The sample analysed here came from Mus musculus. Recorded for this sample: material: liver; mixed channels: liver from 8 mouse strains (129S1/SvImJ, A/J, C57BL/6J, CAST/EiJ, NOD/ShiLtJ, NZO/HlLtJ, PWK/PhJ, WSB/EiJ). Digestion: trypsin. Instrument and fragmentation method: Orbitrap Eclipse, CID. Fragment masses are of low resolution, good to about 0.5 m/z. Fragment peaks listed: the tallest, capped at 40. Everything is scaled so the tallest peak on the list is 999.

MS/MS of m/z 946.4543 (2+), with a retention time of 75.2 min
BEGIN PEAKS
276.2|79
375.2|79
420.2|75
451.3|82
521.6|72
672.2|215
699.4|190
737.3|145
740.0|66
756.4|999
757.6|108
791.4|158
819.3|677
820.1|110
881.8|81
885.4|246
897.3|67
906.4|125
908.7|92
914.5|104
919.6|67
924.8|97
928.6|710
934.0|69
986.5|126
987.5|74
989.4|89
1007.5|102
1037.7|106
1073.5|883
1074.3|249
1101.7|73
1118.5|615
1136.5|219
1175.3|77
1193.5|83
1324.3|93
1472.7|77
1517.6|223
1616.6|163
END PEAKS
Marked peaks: y2 +TR 276.2, y3 +V 375.2, y6 +PNL 699.4, y7 +G 756.4, y8 +E 885.4, y9 +T 986.5, y10 +S 1073.5, y13 +TC[Trioxidation]F 1472.7, b1 +[TMTpro]-D 420.2, b3 +TC[Trioxidation] 672.2, b4 +F 819.3, b5 +S 906.4, b6 +T 1007.5, b7 +E 1136.5, b8 +G 1193.5, b11 +PNL 1517.6, b12 +V 1616.6, b6-H2O 989.4, b7-H2O 1118.5, b8-H2O 1175.3, a4 791.4, y9 iso1 987.5
Sequences that fit:
1. [TMTpro]-DTC[Trioxidation]FSTEGPNLVTR - 0.90
Elemental formula: C72[13C]7H127N19[15N]2O30S
Monoisotopic mass: 1890.8954 Da
Error: -0.7 ppm
Protein: Albumin (Alb, P07724)
Species: Mus musculus
Neutral mass: 1890.894 Da
Order not fixed by the main ion series: T2-C3, P9-L11, T13-R14